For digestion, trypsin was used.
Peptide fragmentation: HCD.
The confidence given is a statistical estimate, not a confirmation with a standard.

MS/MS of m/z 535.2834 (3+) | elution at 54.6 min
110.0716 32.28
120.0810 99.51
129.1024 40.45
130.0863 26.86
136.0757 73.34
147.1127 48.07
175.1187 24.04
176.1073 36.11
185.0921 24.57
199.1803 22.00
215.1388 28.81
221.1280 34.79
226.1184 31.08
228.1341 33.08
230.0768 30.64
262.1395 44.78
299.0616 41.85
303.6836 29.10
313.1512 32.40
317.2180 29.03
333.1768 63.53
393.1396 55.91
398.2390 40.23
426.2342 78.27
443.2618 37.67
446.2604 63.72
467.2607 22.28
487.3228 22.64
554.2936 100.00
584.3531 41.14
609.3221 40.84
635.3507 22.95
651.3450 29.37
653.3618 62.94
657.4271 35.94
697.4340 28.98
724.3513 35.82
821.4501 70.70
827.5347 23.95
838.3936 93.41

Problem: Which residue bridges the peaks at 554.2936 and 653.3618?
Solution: With a residue mass of 99.0684, valine (V) matches the gap of 99.0682.

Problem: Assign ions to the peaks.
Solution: y1-18 129.1024, y1-17 130.0863, immonium Y 136.0757, y1 147.1127, b2 185.0921, int PAG 226.1184, a3 228.1341, int ND 230.0768, y2 262.1395, b4 313.1512, y3 333.1768, int NDY 393.1396, a5 398.2390, b5 426.2342, y4 446.2604, int PAGLQ 467.2607, b6 554.2936, y5 609.3221, b7-18 635.3507, b7 653.3618, y6 724.3513, y7 838.3936

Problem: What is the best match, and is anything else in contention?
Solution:
- SPAGLQVLNDYLADK (0.99)